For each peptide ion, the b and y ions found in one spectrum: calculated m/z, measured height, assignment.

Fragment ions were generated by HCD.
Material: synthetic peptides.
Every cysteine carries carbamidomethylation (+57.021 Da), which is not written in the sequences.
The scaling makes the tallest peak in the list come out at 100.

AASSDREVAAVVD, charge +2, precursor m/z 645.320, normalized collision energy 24
143.081 2 b2
233.113 57 y2
332.182 6 y3
403.219 2 y4
408.696 2 b8 2+
444.215 17 b9 2+
474.256 2 y5
479.733 63 b10 2+
529.267 53 b11 2+
578.801 10 b12 2+
588.274 1 b6
816.385 10 b8
887.422 14 b9
958.459 69 b10
1057.527 100 b11
1147.559 1 y11

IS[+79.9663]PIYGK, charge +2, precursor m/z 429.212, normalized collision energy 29
147.113 11 y1
204.134 28 y2
281.090 25 b2
289.171 9 y5 2+
367.198 100 y3
378.142 4 b3
480.282 28 y4
577.334 61 y5
744.333 11 y6

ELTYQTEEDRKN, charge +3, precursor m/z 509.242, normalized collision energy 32
133.061 10 y1
209.132 7 y3 2+
243.134 18 b2
261.156 4 y2
331.167 9 y5 2+
395.688 9 y6 2+
417.257 25 y3
446.212 74 y7 2+
510.241 97 y8 2+
532.284 21 y4
591.773 92 y9 2+
633.286 19 b10 2+
642.297 100 y10 2+
661.326 45 y5
790.369 36 y6
891.417 77 y7
1019.475 24 y8

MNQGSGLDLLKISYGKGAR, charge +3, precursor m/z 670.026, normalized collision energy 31
175.119 8 y1
246.091 33 b2
303.178 7 y3
326.182 3 y6 2+
369.698 4 y7 2+
374.149 10 b3
426.240 5 y8 2+
431.171 2 b4
431.272 3 y4
488.294 17 y5
490.288 11 y9 2+
546.830 8 y10 2+
603.372 12 y11 2+
651.357 16 y6
660.885 16 y12 2+
717.427 8 y13 2+
738.389 49 y7
745.938 30 y14 2+
789.454 28 y15 2+
817.965 100 y16 2+
851.473 43 y8
853.451 3 b16 2+
881.994 35 y17 2+
939.016 19 y18 2+
979.568 28 y9
1029.503 1 b10
1092.652 12 y10
1205.736 5 y11
1320.763 5 y12

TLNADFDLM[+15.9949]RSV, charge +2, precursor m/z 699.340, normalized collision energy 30
118.086 2 y1
205.118 4 y2
215.139 95 b2
329.182 45 b3
361.219 25 y3
400.219 18 b4
442.221 3 y7 2+
508.255 26 y4
515.246 11 b5
592.274 8 y10 2+
621.339 40 y5
640.801 2 b11 2+
648.816 3 y11 2+
662.314 2 b6
736.366 55 y6
777.341 2 b7
883.434 74 y7
998.461 86 y8
1069.498 51 y9
1183.541 100 y10

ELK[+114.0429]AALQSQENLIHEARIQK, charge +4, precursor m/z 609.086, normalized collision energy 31
147.113 3 y1
243.134 4 b2
275.171 2 y2
314.177 5 b5 2+
370.719 2 b6 2+
388.255 2 y3
441.251 10 y7 2+
485.272 5 b3
493.607 1 y12 3+
497.793 5 y8 2+
522.618 5 y13 3+
544.357 2 y4
554.335 3 y9 2+
556.309 1 b4
565.304 3 y14 3+
602.999 2 y15 3+
611.357 19 y10 2+
615.394 6 y5
627.346 8 b5
675.878 35 y11 2+
720.378 2 b12 2+
731.070 11 y18 3+
739.907 20 y12 2+
744.436 8 y6
783.423 100 y13 2+
847.453 20 y14 2+
881.495 16 y7
903.995 4 y15 2+
939.513 4 y16 2+
994.579 5 y8

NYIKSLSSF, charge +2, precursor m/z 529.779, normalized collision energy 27
166.086 77 y1
253.118 53 y2
278.114 50 b2
340.150 9 y3
391.198 25 b3
472.758 4 y8 2+
540.266 5 y5
606.325 4 b5
668.361 54 y6
719.409 5 b6
781.445 100 y7
806.441 11 b7
893.473 8 b8
944.509 5 y8

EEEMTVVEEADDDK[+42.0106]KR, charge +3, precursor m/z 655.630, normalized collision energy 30
175.119 15 y1
259.092 21 b2
303.214 3 y2
352.190 4 y5 2+
388.135 4 b3
409.704 3 y6 2+
445.222 12 y7 2+
473.319 15 y3
509.744 19 y8 2+
574.265 48 y9 2+
588.346 16 y4
623.799 100 y10 2+
673.333 54 y11 2+
703.373 21 y5
723.857 77 y12 2+
789.377 24 y13 2+
818.400 27 y6
853.899 22 y14 2+
889.437 32 y7
1018.480 34 y8
1147.523 46 y9
1246.591 28 y10

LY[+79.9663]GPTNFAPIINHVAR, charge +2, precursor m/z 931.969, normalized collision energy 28
175.119 6 y1
246.156 6 y2
345.224 5 y3
357.121 8 b2
414.142 8 b3
482.283 7 y4
596.326 15 y5
612.243 1 b5
709.410 12 y6
725.402 5 y13 2+
726.286 5 b6
753.912 19 y14 2+
822.494 1 y7
873.354 7 b7
875.427 4 y15 2+
919.547 100 y8
944.391 11 b8
990.584 46 y9
1137.653 19 y10
1251.696 9 y11
1352.743 3 y12
1449.796 3 y13
1506.818 3 y14

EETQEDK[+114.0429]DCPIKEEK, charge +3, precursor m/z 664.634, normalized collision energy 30
147.113 24 y1
259.092 41 b2
276.155 32 y2
372.219 22 y6 2+
405.198 11 y3
452.234 41 y7 2+
509.747 12 y8 2+
533.293 30 y4
630.816 35 y9 2+
688.330 51 y10 2+
743.430 45 y6
752.851 94 y11 2+
816.880 33 y12 2+
858.873 14 b13 2+
867.404 100 y13 2+
903.460 16 y7
931.925 9 y14 2+
1018.487 14 y8

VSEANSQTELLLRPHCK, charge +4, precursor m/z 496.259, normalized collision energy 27
147.113 3 y1
187.108 12 b2
307.143 5 y2
316.150 3 b3
387.187 5 b4
405.724 6 y6 2+
422.904 3 y10 3+
462.266 13 y7 2+
465.591 2 y11 3+
494.601 2 y12 3+
501.230 9 b5
518.808 36 y8 2+
541.255 6 y4
559.297 2 b15 3+
583.329 41 y9 2+
588.262 5 b6
599.309 3 y15 3+
628.320 3 y16 3+
633.853 100 y10 2+
697.356 3 y5
697.882 9 y11 2+
716.321 2 b7
741.398 10 y12 2+
798.420 5 y13 2+
810.440 4 y6
833.938 8 y14 2+
923.524 3 y7
1036.608 2 y8

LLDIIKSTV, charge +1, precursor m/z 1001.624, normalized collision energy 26
227.175 4 b2
342.202 43 b3
434.261 58 y4
455.286 100 b4
547.345 21 y5
568.370 49 b5
660.429 7 y6
696.465 17 b6
775.456 6 y7
783.497 64 b7
884.545 30 b8

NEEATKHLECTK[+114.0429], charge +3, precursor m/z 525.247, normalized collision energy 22
244.093 16 b2
261.156 8 y1
362.203 1 y2
373.135 4 b3
382.684 1 y5 2+
405.691 3 b7 2+
462.233 4 b8 2+
515.261 1 y7 2+
522.234 3 y3
526.754 4 b9 2+
565.785 4 y8 2+
601.303 14 y9 2+
606.769 3 b10 2+
651.277 3 y4
657.293 15 b11 2+
665.825 51 y10 2+
673.315 3 b6
730.346 100 y11 2+
764.361 4 y5

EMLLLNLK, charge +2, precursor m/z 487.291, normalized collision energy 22
147.113 4 y1
260.197 6 y2
261.090 14 b2
300.708 3 y5 2+
357.250 20 y6 2+
374.174 5 b3
374.240 27 y3
422.770 2 y7 2+
487.324 100 y4
600.408 49 y5
713.492 39 y6
844.532 3 y7